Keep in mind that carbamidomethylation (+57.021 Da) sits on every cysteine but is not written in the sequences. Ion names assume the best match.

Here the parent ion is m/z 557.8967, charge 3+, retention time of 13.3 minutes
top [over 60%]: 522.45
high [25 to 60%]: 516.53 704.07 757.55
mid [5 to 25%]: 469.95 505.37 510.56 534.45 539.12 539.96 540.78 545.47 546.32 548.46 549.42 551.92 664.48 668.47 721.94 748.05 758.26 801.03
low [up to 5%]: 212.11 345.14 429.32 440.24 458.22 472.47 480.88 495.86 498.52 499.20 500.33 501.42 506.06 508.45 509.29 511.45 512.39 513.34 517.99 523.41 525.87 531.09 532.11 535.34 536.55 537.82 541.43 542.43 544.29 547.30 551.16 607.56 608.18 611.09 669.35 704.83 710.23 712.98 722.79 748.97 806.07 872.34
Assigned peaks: no ion series assigned
Putative IDs: no confident match

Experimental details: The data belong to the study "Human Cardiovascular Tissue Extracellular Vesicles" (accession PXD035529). Tissue enzymatic digestion, serial (ultra)centrifugation, iodixanol density-gradient EV isolation; peptides on Easy-nLC1000 with C18 trap and EASY-Spray column, 90 min gradient, Orbitrap Fusion Lumos, CID ion-trap MS/MS, iodixanol mass excluded. Conditions of this sample: organism: Homo sapiens; material: aortic valve tissue extracellular vesicles. Peptides were produced with trypsin as the protease. Spectra from Orbitrap Fusion Lumos, fragmentation method CID. Fragments were measured at unit resolution, so match them within 0.5 m/z.